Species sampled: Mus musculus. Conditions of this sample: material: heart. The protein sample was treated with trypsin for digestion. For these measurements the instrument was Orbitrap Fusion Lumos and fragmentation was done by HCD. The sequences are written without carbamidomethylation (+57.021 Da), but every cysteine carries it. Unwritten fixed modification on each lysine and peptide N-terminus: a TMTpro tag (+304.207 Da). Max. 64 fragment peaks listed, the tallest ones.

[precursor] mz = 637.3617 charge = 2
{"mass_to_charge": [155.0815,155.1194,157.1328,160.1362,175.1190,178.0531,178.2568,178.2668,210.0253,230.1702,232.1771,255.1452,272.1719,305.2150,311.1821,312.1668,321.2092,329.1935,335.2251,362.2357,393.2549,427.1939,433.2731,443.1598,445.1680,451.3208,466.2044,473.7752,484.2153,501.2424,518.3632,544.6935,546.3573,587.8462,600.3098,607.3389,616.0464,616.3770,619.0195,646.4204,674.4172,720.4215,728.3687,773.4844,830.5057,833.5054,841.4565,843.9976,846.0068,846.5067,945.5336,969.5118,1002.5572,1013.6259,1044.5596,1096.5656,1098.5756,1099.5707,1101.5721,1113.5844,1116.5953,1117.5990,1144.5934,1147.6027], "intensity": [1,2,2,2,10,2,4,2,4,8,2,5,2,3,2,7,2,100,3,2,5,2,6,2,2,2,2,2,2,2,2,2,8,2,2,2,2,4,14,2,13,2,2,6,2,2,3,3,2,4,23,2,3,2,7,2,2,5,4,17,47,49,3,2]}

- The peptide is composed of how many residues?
  Residues: 10.

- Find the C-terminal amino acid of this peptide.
  Arginine, symbol R.

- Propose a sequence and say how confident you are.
  #1 GALQVGDGPR (high, 99%)

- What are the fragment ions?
    329.1935 y3+
  945.5336 b7+
  674.4172 b4+
  175.1190 y1+
  546.3573 b3+
  312.1668 y3-NH3+
  433.2731 b2+
  773.4844 b5+
  255.1452 y2-NH3+
  1002.5572 b8+
  305.2150 tag ion
  841.4565 y8+
  272.1719 y2+
  362.2357 b1+
  600.3098 y6+
  646.4204 a4+
  830.5057 b6+
  484.2153 y5-NH3+
  728.3687 y7+
  501.2424 y5+
  518.3632 a3+
  427.1939 y4-NH3+
  311.1821 y3-H2O+
  155.0815 internal GP